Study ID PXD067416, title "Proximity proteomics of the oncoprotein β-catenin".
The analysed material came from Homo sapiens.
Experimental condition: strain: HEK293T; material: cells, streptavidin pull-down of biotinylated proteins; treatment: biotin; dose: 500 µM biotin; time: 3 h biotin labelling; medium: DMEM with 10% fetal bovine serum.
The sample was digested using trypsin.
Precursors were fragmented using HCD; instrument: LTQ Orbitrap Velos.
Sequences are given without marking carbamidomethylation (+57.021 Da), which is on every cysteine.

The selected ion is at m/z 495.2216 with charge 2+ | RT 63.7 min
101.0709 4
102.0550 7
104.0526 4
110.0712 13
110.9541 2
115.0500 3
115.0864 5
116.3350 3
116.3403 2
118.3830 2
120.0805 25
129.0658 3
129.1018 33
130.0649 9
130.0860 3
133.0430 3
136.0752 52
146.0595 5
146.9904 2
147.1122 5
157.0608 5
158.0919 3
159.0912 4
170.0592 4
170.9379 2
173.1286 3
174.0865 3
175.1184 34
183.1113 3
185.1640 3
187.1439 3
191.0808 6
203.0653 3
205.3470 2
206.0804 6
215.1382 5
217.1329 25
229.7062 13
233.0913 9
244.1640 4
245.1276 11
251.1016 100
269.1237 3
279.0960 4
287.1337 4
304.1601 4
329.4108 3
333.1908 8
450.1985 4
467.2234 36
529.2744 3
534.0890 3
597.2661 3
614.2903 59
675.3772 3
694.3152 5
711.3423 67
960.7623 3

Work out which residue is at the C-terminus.
Arginine [R].

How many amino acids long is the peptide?
7 residues in total.

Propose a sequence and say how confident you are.
* DYPFYER, 99%

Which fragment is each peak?
y1+ 175.1184
y2+ 304.1601
y3+ 467.2234
y4+ 614.2903
y5+ 711.3423
b2+ 279.0960
y1-NH3+ 158.0919
y2-NH3+ 287.1337
y3-NH3+ 450.1985
y4-NH3+ 597.2661
y5-NH3+ 694.3152
a2+ 251.1016
internal-PF-CO 217.1329
internal-PF 245.1276
imm E 102.0550
imm F 120.0805
imm Y 136.0752